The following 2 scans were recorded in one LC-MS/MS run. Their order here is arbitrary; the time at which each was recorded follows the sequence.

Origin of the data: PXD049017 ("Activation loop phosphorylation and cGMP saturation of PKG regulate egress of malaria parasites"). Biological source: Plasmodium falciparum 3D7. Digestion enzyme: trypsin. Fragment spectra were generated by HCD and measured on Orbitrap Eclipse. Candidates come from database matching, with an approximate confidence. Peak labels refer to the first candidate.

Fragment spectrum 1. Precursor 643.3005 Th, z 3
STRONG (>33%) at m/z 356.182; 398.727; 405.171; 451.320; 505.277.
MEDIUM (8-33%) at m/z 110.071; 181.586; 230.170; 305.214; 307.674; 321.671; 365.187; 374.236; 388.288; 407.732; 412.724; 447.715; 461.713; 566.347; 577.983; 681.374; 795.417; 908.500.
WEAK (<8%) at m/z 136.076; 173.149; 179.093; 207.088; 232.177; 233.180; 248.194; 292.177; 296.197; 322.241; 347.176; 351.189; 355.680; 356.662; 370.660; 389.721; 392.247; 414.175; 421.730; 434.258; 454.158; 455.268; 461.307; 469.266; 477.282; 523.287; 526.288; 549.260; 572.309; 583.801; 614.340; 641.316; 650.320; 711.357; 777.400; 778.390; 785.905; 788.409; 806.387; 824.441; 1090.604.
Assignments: immonium H at 110.071; whole tag at 305.214; b3-H3PO4^2 at 321.671; b3^2 at 370.660; b4-H3PO4^2 at 405.171; y1 at 451.320; b4^2 at 454.158; b5-H3PO4^2 at 461.713; b2-H3PO4 at 505.277; y2 at 566.347; y8-H3PO4^2 at 614.340; y3 at 681.374; y4-H2O at 777.400; y4-NH3 at 778.390; y4 at 795.417; y5 at 908.500; y7-H3PO4 at 1090.604
First choice: (tmtpro)-S(ph)MHS(ph)LLNDDK(tmtpro) (prob. 99%)
RT: 88.6 min

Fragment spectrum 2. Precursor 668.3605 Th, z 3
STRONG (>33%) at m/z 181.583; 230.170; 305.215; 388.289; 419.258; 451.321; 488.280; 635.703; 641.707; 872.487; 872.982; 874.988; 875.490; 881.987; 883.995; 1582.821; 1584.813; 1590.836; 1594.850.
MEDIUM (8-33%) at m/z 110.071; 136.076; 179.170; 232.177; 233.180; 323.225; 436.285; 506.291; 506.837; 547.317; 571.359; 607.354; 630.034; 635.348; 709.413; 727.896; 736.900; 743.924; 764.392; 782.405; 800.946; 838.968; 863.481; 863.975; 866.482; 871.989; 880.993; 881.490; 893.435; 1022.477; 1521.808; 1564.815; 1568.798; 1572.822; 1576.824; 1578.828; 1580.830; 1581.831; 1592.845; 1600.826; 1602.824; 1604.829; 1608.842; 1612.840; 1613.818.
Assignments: whole tag at 305.215; b1 at 419.258; y1 at 451.321; b2-H3PO4 at 488.280; y3^2 at 506.837; y4^2 at 571.359; b3-H3PO4 at 635.348; parent-H3PO4^3 at 635.703; y6^2 at 709.413; b7-H3PO4^2 at 727.896; y7-H3PO4^2 at 743.924; b4-H3PO4 at 764.392; b5-H3PO4 at 893.435; b6-H3PO4 at 1022.477; y7 at 1584.813
First choice: (tmtpro)-NS(ph)FEEEK(tmtpro)K(tmtpro) (prob. 99%)
RT: 54.4 min